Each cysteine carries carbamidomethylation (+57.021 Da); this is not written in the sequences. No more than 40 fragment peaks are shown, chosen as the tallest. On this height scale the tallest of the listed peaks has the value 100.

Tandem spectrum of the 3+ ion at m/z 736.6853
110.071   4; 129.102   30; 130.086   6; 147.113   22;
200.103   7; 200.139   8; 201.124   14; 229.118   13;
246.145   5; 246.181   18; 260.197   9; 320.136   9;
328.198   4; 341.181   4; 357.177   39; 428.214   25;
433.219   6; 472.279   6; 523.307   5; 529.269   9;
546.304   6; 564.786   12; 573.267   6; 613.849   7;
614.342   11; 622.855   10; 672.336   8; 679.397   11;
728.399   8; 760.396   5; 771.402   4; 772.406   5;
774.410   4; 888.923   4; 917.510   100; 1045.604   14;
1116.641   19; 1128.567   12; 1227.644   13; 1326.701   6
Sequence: [Gln->pyro-Glu]-QAHILLDCGDDNICKPDLK (confidence 90%)
Monoisotopic mass: 2207.0351 Da | Precursor error: -0.5 ppm | Matched intensity: 21% | Cleavages seen: 8 of 18 | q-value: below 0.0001 | Neutral mass: 2207.034 Da
Ions assigned:
147.113 y1
260.197 y2
472.279 y4
760.396 y6
320.136 b3
433.219 b4
546.304 b5
774.410 b7
129.102 y1-H2O
130.086 y1-NH3
110.071 H immonium

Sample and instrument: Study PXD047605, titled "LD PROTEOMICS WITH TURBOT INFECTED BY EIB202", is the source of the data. The biological material was derived from Scophthalmus maximus. Proteins were digested with trypsin. Instrument: Q Exactive HF; fragmentation: HCD.